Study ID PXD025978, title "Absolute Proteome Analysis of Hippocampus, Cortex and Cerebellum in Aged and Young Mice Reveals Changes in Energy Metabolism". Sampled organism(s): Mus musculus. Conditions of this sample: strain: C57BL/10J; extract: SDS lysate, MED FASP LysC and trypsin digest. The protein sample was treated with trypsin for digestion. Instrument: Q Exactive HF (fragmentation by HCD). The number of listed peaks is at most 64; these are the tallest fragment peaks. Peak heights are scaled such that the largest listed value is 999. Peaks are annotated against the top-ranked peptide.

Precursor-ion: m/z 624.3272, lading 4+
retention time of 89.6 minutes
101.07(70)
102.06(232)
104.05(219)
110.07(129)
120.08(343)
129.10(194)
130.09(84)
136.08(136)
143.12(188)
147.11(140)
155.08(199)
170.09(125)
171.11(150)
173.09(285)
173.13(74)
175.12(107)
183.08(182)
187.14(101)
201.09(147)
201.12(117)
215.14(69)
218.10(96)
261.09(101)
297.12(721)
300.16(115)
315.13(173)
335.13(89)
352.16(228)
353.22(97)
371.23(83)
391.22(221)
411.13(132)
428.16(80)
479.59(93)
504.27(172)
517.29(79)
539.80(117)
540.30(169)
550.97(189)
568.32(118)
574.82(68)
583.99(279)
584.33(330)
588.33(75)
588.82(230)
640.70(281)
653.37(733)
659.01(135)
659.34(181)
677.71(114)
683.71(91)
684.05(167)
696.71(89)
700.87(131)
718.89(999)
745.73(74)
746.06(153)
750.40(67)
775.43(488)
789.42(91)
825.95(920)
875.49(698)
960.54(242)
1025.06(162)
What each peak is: 175.12 y1; 391.22 y6++; 504.27 y8++; 568.32 y9++; 653.37 y11++; 718.89 y12++; 479.59 y12+++; 775.43 y13++; 517.29 y13+++; 825.95 y14++; 550.97 y14+++; 875.49 y15++; 583.99 y15+++; 960.54 y17++; 640.70 y17+++; 1025.06 y18++; 683.71 y18+++; 201.09 b2; 315.13 b3; 183.08 b2-H2O; 297.12 b3-H2O; 428.16 b4-H2O; 102.06 a1; 173.09 a2; 143.12 internal-GI-CO; 171.11 internal-GI; 173.13 internal-VT-CO; 187.14 internal-TI-CO; 201.12 internal-VT; 215.14 internal-TI; 261.09 internal-ME; 300.16 internal-EGI; 371.23 internal-GIVT; 104.05 M immonium; 136.08 Y immonium; 584.33 y15+++ isotope; 684.05 y18+++ isotope
Suggested sequence: EANMEGIVTIMGLKPETRYSVR (confidence 0.99)
Theoretical neutral mass: 2493.2720 Da
Precursor mass error: +3.1 ppm
Cleavages seen: 13 of 21
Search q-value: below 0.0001
Protein match: Neural cell adhesion molecule 1 (Ncam1, P13595)